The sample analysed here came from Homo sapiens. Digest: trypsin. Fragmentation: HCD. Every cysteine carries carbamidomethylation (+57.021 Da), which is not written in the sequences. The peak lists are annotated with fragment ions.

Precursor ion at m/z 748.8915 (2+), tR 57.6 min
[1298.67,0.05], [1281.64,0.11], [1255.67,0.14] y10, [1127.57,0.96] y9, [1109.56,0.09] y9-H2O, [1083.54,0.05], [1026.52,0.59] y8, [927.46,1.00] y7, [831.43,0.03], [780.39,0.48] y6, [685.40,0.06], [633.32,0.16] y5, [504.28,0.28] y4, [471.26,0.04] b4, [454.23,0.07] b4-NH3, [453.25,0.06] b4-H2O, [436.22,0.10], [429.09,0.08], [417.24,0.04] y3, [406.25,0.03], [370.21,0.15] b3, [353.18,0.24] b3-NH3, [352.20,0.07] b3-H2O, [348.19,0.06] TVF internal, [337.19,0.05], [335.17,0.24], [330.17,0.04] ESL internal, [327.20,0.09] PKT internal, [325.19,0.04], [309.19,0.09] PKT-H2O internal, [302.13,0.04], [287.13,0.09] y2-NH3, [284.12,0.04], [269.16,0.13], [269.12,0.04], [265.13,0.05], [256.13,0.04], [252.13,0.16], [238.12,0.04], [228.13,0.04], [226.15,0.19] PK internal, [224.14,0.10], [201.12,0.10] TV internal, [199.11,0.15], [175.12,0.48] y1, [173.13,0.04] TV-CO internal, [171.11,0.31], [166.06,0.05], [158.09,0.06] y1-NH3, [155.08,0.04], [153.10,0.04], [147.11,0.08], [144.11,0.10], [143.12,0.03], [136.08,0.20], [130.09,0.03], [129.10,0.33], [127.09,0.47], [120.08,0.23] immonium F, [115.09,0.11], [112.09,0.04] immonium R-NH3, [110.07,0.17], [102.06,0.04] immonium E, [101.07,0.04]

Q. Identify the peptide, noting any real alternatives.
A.
  (+43.01)-TPKTVFFESLER (85%)
  TPK(+43.01)TVFFESLER (10%)

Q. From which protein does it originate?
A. Ubiquitin-like modifier-activating enzyme 6 (UBA6, A0AVT1), residues 293 to 304.